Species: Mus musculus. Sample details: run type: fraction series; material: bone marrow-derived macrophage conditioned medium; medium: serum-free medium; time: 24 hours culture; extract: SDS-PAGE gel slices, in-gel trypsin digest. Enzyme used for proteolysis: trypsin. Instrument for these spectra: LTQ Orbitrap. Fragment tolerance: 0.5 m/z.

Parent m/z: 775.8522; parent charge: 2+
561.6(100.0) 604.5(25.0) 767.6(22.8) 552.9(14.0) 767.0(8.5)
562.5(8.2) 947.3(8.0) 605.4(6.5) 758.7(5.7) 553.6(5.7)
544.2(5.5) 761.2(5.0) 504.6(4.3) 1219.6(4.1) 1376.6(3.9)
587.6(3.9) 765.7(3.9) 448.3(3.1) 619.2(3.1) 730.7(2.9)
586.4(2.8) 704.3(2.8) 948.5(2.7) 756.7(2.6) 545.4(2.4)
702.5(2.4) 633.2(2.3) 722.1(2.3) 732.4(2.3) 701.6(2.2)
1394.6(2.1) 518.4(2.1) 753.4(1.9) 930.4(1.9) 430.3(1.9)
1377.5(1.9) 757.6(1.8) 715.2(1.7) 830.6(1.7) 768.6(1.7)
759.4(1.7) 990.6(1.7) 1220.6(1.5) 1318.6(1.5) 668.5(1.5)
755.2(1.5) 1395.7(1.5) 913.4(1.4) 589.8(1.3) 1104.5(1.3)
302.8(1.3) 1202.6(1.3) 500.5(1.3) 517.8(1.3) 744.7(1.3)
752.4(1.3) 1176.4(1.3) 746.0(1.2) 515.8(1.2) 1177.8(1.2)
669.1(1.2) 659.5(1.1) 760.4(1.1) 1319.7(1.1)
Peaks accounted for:
- y7^2+, 504.6
- b5, 544.2
- b5 13C, 545.4
- y8^2+, 561.6
- y4-18, 586.4
- y4, 604.5
- y4 13C, 605.4
- y5-17, 702.5
- b6, 704.3
- precursor-18^2+, 767.0
- b8, 947.3
- y9-17, 1219.6
- b11, 1376.6
- b11 13C, 1377.5
ID: (+57.02)-SAVDNC(+57.02)QDSWRR
Match confidence: 0.70
Lower-ranked matches: something else (prob. 0.30)
Observed mass: 1549.690 Da